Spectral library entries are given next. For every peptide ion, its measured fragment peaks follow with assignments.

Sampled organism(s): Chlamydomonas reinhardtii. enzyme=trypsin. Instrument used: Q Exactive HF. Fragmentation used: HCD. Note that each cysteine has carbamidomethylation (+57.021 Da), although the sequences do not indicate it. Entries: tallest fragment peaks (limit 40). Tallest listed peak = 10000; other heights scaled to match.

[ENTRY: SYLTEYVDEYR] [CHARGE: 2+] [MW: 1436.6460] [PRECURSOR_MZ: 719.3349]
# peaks
1215.667 -> I=1141
1214.678 -> I=2450
1187.563 -> I=1495 (y9)
1097.453 -> I=1277
1074.473 -> I=3105 (y8)
973.425 -> I=1838 (y7)
844.382 -> I=3010 (y6)
656.372 -> I=4094
636.297 -> I=1154
582.251 -> I=1158 (y4)
508.223 -> I=4998
491.195 -> I=1337
467.225 -> I=1636 (y3)
359.171 -> I=3298
338.181 -> I=1605 (y2)
329.160 -> I=4236
303.112 -> I=2695
292.129 -> I=1354
261.157 -> I=1359
258.124 -> I=1976
251.103 -> I=6035 (b2)
232.076 -> I=1335
228.135 -> I=2893
226.155 -> I=1434
223.108 -> I=10000 (a2)
212.103 -> I=6963
204.080 -> I=1871
175.119 -> I=2290 (y1)
171.113 -> I=1736
159.091 -> I=1782
156.077 -> I=1277
147.113 -> I=2118
147.101 -> I=4126
143.118 -> I=2251
136.076 -> I=3547 (imm Y)
133.043 -> I=1301
131.070 -> I=1398
129.102 -> I=5957
120.081 -> I=2637
110.072 -> I=1427
ID confidence: almost certain